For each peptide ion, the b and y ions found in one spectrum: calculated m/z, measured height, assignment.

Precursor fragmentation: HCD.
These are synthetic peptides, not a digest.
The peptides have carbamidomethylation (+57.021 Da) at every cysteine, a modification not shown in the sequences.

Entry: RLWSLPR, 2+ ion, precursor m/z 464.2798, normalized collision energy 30
175.119,40 [y1]; 270.192,2 [b2]; 272.172,15 [y2]; 385.256,5 [y3]; 456.272,100 [b3]; 472.288,15 [y4]; 543.304,18 [b4]; 656.388,78 [b5]; 658.367,50 [y5]; 753.441,16 [b6];
771.451,62 [y6]

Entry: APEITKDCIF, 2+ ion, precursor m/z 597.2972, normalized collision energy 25
166.086,37 [y1]; 169.097,22 [b2]; 279.170,5 [y2]; 298.140,29 [b3]; 411.224,14 [b4]; 458.216,18 [b8 2+]; 512.271,8 [b5]; 514.758,19 [b9 2+]; 561.779,100 [y9 2+]; 640.366,3 [b6];
682.323,10 [y5]; 755.393,4 [b7]; 783.371,41 [y6]; 896.455,30 [y7]; 915.424,26 [b8]; 1025.497,35 [y8]; 1028.508,22 [b9]; 1122.550,3 [y9]

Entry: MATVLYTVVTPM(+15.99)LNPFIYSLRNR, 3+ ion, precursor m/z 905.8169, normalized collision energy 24
203.085,6 [b2]; 304.133,9 [b3]; 403.201,11 [b4]; 516.285,9 [b5]; 679.348,8 [b6]; 780.396,7 [b7]; 818.935,42 [y13 2+]; 869.459,50 [y14 2+]; 879.464,14 [b8]; 918.993,100 [y15 2+];
968.527,41 [y16 2+]; 1019.051,72 [y17 2+]; 1100.583,58 [y18 2+]; 1157.125,40 [y19 2+]

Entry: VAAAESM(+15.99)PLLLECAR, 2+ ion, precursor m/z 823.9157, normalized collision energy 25
171.113,8 [b2]; 175.119,3 [y1]; 242.150,18 [b3]; 246.156,3 [y2]; 313.187,11 [b4]; 406.187,11 [y3]; 442.230,12 [b5]; 486.271,2 [y8 2+]; 529.262,5 [b6]; 535.229,20 [y4];
559.788,3 [y9 2+]; 603.305,3 [y10 2+]; 648.313,30 [y5]; 667.826,2 [y11 2+]; 676.297,24 [b7]; 703.344,8 [y12 2+]; 738.863,12 [y13 2+]; 761.397,13 [y6]; 773.350,1 [b8]; 774.381,3 [y14 2+];
874.482,3 [y7]; 886.434,4 [b9]; 971.534,100 [y8]; 999.518,5 [b10]; 1112.602,3 [b11]; 1118.570,14 [y9]; 1205.602,27 [y10]; 1241.645,1 [b12]; 1334.644,14 [y11]; 1401.675,1 [b13];
1405.681,4 [y12]; 1472.712,1 [b14]; 1476.719,2 [y13]; 1547.756,1 [y14]

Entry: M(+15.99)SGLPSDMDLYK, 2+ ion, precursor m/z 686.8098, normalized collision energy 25
147.113,5 [y1]; 235.075,27 [b2]; 292.096,24 [b3]; 310.176,2 [y2]; 405.180,23 [b4]; 423.260,2 [y3]; 484.723,9 [y8 2+]; 784.355,3 [y6]; 871.387,3 [y7]; 968.439,100 [y8];
1081.523,5 [y9]; 1138.545,9 [y10]; 1225.577,2 [y11]

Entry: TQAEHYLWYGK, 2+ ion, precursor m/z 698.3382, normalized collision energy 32
147.113,29 [y1]; 204.134,100 [y2]; 230.114,86 [b2]; 301.151,25 [b3]; 365.661,1 [b6 2+]; 367.198,68 [y3]; 415.216,1 [y6 2+]; 422.203,1 [b7 2+]; 430.193,9 [b4]; 483.745,17 [y7 2+];
515.243,3 [b8 2+]; 548.267,3 [y8 2+]; 553.277,44 [y4]; 567.252,21 [b5]; 583.785,21 [y9 2+]; 596.775,1 [b9 2+]; 625.285,2 [b10 2+]; 647.814,5 [y10 2+]; 666.361,24 [y5]; 730.315,33 [b6];
829.424,27 [y6]; 843.400,41 [b7]; 966.483,31 [y7]; 1029.479,23 [b8]; 1095.526,16 [y8]; 1166.563,45 [y9]; 1192.542,11 [b9]; 1249.564,6 [b10]

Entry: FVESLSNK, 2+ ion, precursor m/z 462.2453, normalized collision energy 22
147.113,6 [y1]; 247.144,43 [b2]; 348.188,4 [y3]; 376.187,4 [b3]; 388.711,2 [y7 2+]; 548.304,20 [y5]; 677.346,100 [y6]; 776.415,9 [y7]

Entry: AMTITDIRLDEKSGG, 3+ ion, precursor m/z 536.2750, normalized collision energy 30
133.061,5 [y2]; 203.085,20 [b2]; 220.093,9 [y3]; 304.133,10 [b3]; 348.188,5 [y4]; 431.225,2 [y8 2+]; 477.230,8 [y5]; 487.767,54 [y9 2+]; 545.280,7 [y10 2+]; 595.804,60 [y11 2+];
652.346,31 [y12 2+]; 694.366,6 [b12 2+]; 702.870,100 [y13 2+]; 768.390,4 [y14 2+]; 861.442,2 [y8]; 974.527,3 [y9]; 1089.553,3 [y10]; 1190.601,11 [y11]

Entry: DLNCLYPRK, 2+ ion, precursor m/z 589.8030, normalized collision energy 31
147.113,12 [y1]; 229.118,32 [b2]; 303.214,7 [y2]; 343.161,19 [b3]; 400.267,88 [y3]; 418.726,16 [y6 2+]; 475.747,55 [y7 2+]; 503.192,22 [b4]; 532.289,15 [y8 2+]; 563.330,100 [y4];
616.276,7 [b5]; 676.414,70 [y5]; 836.445,74 [y6]; 950.488,73 [y7]; 1032.493,6 [b8]